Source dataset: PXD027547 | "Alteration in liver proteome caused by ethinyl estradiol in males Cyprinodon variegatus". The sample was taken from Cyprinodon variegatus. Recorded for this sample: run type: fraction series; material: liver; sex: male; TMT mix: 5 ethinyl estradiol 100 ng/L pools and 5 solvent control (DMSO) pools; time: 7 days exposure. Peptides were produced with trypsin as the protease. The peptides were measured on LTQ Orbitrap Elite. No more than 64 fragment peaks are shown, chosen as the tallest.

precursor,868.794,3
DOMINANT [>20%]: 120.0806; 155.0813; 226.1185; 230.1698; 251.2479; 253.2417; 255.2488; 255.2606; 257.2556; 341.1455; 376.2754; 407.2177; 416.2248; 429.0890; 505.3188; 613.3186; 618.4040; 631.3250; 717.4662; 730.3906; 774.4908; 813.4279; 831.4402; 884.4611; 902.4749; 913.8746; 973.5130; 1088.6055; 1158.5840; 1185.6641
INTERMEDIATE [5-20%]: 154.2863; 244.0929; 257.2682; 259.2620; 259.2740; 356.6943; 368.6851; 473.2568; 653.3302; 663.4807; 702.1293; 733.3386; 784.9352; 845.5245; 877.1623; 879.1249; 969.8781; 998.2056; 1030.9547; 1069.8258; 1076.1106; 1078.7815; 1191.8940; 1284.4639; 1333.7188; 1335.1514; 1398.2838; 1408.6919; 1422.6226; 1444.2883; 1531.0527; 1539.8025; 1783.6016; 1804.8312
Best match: [+229.1629]-NEGTVTAAANFNPGADAGVLEK[+229.1629] (confidence 0.99)
Modified residues: a TMT 6/10/11-plex tag on the N-terminus and a TMT 6/10/11-plex tag on K22
Formula: C107[13C]8H184N28[15N]2O38
Cleavages seen: 15 of 21
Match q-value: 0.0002
Protein: Annexin (A0A3Q2CCN7)
Protein's organism: Cyprinodon variegatus
Measured neutral mass: 2603.360 Da
Residues whose order the peaks leave open: N1-E2, G3-T4, A9-N10, F11-N12, G14-D16
Identified fragments:
b7-H2O	884.46
tag ion	230.17
b7	902.47
y3	618.40
b4	631.33
b6	831.44
y5	774.49
y2	505.32
b8	973.51
y1	376.28
b5	730.39
b6-H2O	813.43
y10	1185.66
internal-PGAD	341.15
Imm-F	120.08
y4	717.47
internal-PGA	226.12
b10	1158.58
b4-H2O	613.32
internal-PG	155.08
y9	1088.61
y6	845.52
b2	473.26
internal-GAD	244.09